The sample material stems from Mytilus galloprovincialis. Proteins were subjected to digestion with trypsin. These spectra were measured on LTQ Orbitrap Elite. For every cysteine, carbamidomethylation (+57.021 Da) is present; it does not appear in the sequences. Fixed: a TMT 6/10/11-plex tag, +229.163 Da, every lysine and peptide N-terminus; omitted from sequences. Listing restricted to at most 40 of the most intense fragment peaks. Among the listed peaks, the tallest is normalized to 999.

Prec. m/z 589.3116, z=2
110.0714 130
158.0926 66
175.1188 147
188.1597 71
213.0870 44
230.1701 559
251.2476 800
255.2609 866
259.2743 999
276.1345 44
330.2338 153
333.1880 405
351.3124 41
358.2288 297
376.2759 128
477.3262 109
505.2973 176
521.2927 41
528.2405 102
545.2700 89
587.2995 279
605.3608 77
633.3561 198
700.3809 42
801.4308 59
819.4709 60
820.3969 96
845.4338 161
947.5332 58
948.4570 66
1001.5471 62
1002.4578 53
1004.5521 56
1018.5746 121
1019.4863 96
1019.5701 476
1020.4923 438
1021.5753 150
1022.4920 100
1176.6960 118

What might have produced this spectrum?
  QFQPDTGR (confidence 0.99)

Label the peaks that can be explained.
y1-NH3: 158.09
y1: 175.12
tag ion: 230.17
a1: 330.23
y3: 333.19
b1: 358.23
b2: 505.30
y5-NH3: 528.24
y5: 545.27
a3: 605.36
b3: 633.36
y7: 820.40
b5: 845.43